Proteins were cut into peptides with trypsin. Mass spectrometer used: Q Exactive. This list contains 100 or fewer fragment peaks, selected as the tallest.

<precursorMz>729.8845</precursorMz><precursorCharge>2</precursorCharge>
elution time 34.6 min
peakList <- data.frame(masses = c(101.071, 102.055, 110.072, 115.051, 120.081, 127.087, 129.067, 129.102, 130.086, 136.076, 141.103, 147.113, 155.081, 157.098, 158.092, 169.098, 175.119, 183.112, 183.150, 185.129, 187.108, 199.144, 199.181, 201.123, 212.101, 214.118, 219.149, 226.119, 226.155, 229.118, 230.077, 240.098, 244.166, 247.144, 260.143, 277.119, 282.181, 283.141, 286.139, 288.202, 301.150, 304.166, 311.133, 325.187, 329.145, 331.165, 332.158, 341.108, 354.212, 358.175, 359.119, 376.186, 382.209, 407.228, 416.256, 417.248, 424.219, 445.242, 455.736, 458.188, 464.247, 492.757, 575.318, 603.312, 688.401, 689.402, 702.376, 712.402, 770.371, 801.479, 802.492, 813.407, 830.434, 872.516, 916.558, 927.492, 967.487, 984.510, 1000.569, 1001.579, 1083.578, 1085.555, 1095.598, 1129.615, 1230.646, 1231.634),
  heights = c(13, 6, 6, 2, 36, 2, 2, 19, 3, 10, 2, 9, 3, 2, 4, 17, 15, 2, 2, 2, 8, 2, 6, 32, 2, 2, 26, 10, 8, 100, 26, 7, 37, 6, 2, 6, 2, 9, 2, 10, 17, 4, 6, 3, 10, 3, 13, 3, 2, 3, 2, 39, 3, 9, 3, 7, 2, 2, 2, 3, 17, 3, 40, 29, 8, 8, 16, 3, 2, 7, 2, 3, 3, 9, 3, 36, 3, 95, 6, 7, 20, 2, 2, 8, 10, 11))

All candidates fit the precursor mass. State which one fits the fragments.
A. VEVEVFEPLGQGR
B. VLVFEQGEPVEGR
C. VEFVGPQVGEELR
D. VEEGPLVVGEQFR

C
In terms of matched b and y ions, the counts are 3 for A, 1 for B, 14 for C and 3 for D.

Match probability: 99%
Annotation:
175.12: y1+
288.20: y2+
417.25: y3+
603.31: y5+
702.38: y6+
830.43: y7+
927.49: y8+
464.25: y8++
984.51: y9+
492.76: y9++
1083.58: y10+
1230.65: y11+
229.12: b2+
376.19: b3+
158.09: y1-NH3+
813.41: y7-NH3+
455.74: y8-NH3++
967.49: y9-NH3+
358.18: b3-H2O+
201.12: a2+
127.09: int GP-CO
129.10: int VG-CO
155.08: int GP
157.10: int VG
219.15: int FV-CO
226.12: int PQ
247.14: int FV
277.12: int EF
283.14: int GPQ
286.14: int VGE
304.17: int FVG
325.19: int PQV
382.21: int VGPQ
101.07: imm(Q)
102.06: imm(E)
120.08: imm(F)
Likely also present: GGDVEQALLPAYPK, 2+, precursor 729.38. Ions: b2+ 115.05, y1+ 147.11, b3+ 230.08, y2+ 244.17, b4+ 329.15, y3+ 407.23, b5+ 458.19, y5+ 575.32, y6+ 688.40, b8+ 770.37